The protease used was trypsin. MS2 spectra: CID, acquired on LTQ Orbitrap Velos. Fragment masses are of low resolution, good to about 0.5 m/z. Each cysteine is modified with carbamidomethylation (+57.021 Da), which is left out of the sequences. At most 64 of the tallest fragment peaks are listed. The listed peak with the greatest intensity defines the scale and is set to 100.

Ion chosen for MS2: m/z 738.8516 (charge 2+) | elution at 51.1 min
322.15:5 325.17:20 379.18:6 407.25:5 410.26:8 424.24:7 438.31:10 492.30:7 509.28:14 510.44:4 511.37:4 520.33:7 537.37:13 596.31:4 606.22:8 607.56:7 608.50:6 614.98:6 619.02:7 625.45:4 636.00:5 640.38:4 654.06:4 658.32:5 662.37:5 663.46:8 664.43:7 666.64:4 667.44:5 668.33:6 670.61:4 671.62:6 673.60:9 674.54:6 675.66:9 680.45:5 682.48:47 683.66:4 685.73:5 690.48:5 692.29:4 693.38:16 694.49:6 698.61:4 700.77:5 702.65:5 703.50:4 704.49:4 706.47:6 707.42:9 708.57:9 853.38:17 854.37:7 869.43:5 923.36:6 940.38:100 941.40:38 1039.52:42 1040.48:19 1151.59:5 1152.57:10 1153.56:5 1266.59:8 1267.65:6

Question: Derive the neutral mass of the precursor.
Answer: Taking the proton mass 1.00728 off the m/z and then multiplying by 2 gives 1475.689 Da.

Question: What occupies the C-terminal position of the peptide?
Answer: Lysine, written K.

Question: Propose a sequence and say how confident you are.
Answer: LPNLVSCSNCANK
How sure: very strong

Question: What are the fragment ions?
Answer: 325.17 b3, 410.26 a4, 438.31 b4, 492.30 y4, 509.28 a5, 520.33 b5-17, 537.37 b5, 606.22 y5, 673.60 y12-18(2+), 682.48 y12(2+), 693.38 y6, 694.49 y6 13C, 853.38 y7, 923.36 y8-17, 940.38 y8, 941.40 y8 13C, 1039.52 y9, 1040.48 y9 13C, 1152.57 y10, 1153.56 y10 13C, 1266.59 y11, 1267.65 y11 13C

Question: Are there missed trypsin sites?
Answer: None present.

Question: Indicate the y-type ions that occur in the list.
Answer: y4, y5, y6, y7, y8, y9, y10, y11 and y12.